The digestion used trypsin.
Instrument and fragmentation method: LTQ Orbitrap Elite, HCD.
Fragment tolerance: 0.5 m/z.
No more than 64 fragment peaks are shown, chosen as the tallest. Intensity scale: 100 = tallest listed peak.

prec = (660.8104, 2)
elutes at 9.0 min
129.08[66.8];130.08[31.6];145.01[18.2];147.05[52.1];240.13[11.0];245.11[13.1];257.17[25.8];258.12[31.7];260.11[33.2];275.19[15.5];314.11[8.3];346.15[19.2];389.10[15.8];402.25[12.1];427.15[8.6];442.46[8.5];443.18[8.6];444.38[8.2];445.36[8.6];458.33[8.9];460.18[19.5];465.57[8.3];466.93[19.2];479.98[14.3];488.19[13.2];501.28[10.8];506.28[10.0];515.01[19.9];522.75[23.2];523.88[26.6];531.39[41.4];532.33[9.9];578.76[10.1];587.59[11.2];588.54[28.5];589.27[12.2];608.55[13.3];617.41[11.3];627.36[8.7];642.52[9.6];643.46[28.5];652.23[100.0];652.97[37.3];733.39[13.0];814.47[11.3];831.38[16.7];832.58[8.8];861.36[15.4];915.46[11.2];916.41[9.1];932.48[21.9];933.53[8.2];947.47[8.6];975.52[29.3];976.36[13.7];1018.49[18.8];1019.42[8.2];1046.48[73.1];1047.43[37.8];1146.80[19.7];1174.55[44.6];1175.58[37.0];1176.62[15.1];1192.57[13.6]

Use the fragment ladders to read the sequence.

In neutral form, the 2+ precursor at m/z 660.8104 has a mass of 1319.606 Da.

The y ions, taken from the C-terminus, build up from water plus a proton (19.018):
y1 147.05: +128.03 = K/Q
y2 275.19: +128.14 = K/Q
y3 346.15: +70.96 = A
y4 460.18: +114.03 = N
y 831.38: +371.20 = a stretch of undetermined residues
y 932.48: +101.10 = T
Remaining mass between the last y ion and MH+: 388.13 = a stretch of undetermined residues

b ions in order from the N-terminus, measured from a proton (1.007):
b2 145.01: +144.00 = a gap that may be G + S (this step gives no order)
b3 260.11: +115.10 = D
b4 389.10: +128.99 = E
b 733.39: +344.29 = a stretch of undetermined residues
b 861.36: +127.97 = K/Q
b 975.52: +114.16 = N
b 1046.48: +70.96 = A
b 1174.55: +128.07 = K/Q
What is left from the last b ion to MH+ less water: 128.05 = K/Q

From b 733.39, y 831.38 and the neutral mass: 243.15 = a gap that may be D + K/Q, or E + N, or G + W, or R + S (this step gives no order)

What the steps support is [144.00]DET[243.15](K/Q)NA(K/Q)(K/Q); they leave the rest open.

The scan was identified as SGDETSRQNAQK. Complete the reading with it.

144.00: SG, 144.053 by calculation
243.15: SR, 243.133 by calculation
Whole peptide: calculated 1319.607 Da, measured 1319.606.

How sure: 99%
Annotation: 147.05 [y1+], 275.19 [y2+], 346.15 [y3+], 460.18 [y4+], 831.38 [y7+], 932.48 [y8+], 466.93 [y8++], 531.39 [y9++], 617.41 [y11++], 145.01 [b2+], 260.11 [b3+], 389.10 [b4+], 733.39 [b7+], 861.36 [b8+], 975.52 [b9+], 1046.48 [b10+], 1174.55 [b11+], 129.08 [y1-H2O+], 257.17 [y2-H2O+], 258.12 [y2-NH3+], 443.18 [y4-NH3+], 814.47 [y7-NH3+], 915.46 [y8-NH3+], 652.23 [prec-H2O++], 832.58 [y7+ isotope], 933.53 [y8+ isotope], 976.36 [b9+ isotope], 1047.43 [b10+ isotope], 1175.58 [b11+ isotope]